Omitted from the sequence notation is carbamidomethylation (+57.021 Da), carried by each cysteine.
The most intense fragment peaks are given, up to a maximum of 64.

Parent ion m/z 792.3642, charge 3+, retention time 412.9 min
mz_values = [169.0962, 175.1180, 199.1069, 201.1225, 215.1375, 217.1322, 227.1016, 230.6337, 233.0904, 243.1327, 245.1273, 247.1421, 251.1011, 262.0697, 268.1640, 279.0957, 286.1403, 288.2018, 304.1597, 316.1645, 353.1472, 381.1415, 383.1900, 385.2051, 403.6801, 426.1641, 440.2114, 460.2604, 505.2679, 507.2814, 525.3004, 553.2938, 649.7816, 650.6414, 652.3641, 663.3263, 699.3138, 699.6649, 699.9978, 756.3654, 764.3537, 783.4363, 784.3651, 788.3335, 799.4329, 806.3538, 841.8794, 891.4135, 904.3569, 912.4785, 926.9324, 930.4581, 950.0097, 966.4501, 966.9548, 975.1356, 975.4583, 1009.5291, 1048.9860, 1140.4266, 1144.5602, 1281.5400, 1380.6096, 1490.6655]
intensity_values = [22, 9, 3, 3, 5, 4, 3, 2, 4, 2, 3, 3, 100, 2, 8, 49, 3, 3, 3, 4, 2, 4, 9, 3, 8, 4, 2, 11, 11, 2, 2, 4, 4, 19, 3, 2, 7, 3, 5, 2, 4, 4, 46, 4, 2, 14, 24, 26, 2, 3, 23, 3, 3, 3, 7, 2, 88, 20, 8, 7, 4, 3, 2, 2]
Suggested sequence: DYFPAVDGIVFMVDACDRER (near certain, 99%)
Theoretical neutral mass: 2374.0722 Da
Share of listed intensity explained: 82%
Backbone bonds with an ion: 12 of 19
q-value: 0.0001
Protein: small monomeric GTPase (TRIADDRAFT_63191, B3RI97)
Protein positions: 83-102
Peak assignments: {"169.10": "int PA", "175.12": "y1", "217.13": "int FP-CO", "230.63": "y3^2+", "245.13": "int FP", "247.14": "int VF", "251.10": "a2", "268.16": "int PAV", "279.10": "b2", "286.14": "int AVD", "304.16": "y2", "316.16": "int FPA", "383.19": "int PAVD", "385.21": "int VDGI", "403.68": "y6^2+", "426.16": "b3", "440.21": "int PAVDG", "460.26": "y3", "553.29": "int PAVDGI", "649.78": "y10^2+", "650.64": "y17^3+", "699.31": "y11^2+", "699.66": "y18^3+", "700.00": "y18^3+ M+1", "784.37": "y13^2+", "806.35": "y6", "841.88": "y14^2+", "891.41": "y15^2+", "904.36": "y7-NH3", "926.93": "y16^2+", "966.45": "y17-H2O^2+", "966.95": "y17-H2O^2+ M+1", "975.46": "y17^2+", "1048.99": "y18^2+"}

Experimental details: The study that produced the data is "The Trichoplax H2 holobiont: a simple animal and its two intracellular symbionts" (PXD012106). The sample was taken from Trichoplax sp. H2. Conditions of this sample: material: whole animals. The peptides result from digestion with trypsin. The instrument in this experiment was Q Exactive; ions were fragmented by HCD.